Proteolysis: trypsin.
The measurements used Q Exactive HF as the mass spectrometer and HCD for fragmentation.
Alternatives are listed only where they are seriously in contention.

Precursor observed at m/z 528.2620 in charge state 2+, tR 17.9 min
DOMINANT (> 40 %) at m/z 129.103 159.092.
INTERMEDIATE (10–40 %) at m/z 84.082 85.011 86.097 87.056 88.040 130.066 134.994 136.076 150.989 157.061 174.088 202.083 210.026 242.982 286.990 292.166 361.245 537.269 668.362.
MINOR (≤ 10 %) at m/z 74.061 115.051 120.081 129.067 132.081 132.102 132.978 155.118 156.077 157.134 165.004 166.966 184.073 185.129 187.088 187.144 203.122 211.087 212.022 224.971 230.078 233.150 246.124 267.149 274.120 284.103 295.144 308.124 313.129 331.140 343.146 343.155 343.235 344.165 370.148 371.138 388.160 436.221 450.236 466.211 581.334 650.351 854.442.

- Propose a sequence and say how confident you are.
  NSWSGYKTL - confident

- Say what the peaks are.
  imm W	159.092
a2	174.088
imm K-NH3	84.082
imm L/I	86.097
b2	202.083
imm Y	136.076
y6	668.362
a1	87.056
y3	361.245
y1	132.102
y2	233.150
b3	388.160
int(SGYK)	436.221
imm T	74.061
b3-H2O	370.148
b2-H2O	184.073
y5	581.334
int(SGY)	308.124
int(WSG-H2O)	313.129
y7	854.442
int(GYKT)	450.236
y6-H2O	650.351
b3-NH3	371.138
y3-H2O	343.235
int(WSG)	331.140